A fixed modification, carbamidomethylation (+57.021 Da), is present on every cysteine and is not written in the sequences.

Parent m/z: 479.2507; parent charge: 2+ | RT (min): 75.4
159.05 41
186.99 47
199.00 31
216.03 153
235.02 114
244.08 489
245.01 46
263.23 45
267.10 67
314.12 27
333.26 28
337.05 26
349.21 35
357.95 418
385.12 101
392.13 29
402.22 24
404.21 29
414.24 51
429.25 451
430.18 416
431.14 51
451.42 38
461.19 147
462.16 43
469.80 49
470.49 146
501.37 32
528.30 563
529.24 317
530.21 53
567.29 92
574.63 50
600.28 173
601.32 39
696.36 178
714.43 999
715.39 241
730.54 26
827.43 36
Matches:
- GWWVAPGGK (very strong)
Formula: C47H64N12O10
Backbone bonds with an ion: 4 of 8
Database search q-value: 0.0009
Protein: 8-oxo-dGTP diphosphatase (HNR31_002526, A0A7W0BYI2)
Residues whose order the peaks leave open: G1-W2, P6-K9
Ions assigned: 429.25 (y5), 528.30 (y6), 714.43 (y7), 357.95 (y7(2+)), 244.08 (b2), 600.28 (b5), 696.36 (y7-H2O), 216.03 (a2), 402.22 (a3), 470.49 (precursor-H2O(2+)), 159.05 (immonium W), 601.32 (b5 13C), 715.39 (y7 13C)

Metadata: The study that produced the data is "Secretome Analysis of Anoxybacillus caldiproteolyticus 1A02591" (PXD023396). This sample is of Thermaerobacillus caldiproteolyticus origin. Protease: trypsin. The spectra come from LTQ Orbitrap Elite, and fragmentation was by CID. Low-resolution MS/MS; allow 0.5 m/z on fragment masses.